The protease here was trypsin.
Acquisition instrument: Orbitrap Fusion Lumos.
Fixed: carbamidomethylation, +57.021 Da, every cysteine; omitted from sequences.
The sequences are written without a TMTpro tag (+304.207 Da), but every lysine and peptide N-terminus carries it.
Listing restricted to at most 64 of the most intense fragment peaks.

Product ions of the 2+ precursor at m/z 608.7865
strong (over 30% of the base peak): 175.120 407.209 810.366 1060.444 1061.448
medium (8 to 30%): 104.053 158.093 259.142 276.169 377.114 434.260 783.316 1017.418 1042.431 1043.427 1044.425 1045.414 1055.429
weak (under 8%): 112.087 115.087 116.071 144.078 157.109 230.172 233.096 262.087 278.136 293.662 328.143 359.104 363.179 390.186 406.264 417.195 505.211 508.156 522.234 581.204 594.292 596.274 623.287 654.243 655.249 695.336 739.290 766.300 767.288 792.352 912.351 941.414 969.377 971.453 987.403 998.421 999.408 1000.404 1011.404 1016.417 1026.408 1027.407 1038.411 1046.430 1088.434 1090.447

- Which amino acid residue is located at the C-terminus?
  R (arginine).

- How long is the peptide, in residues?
  Residue count: 7.

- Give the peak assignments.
  175.120 = y1 +R, 276.169 = y2 +T, 407.209 = y3 +M, 522.234 = y4 +D, 623.287 = y5 +T, 783.316 = y6 +C, 434.260 = b1 +E, 594.292 = b2 +C, 695.336 = b3 +T, 810.366 = b4 +D, 941.414 = b5 +M, 157.109 = y1-H2O, 158.093 = y1-NH3, 259.142 = y2-NH3, 390.186 = y3-NH3, 505.211 = y4-NH3, 766.300 = y6-NH3, 792.352 = b4-H2O, 406.264 = a1, 233.096 = internal-MT, 262.087 = internal-CT, 359.104 = internal-CTD-H2O, 377.114 = internal-CTD, 508.156 = internal-CTDM, 104.053 = M immonium, 112.087 = R-NH3 immonium

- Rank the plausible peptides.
  ECTDMTR
Probability: 99%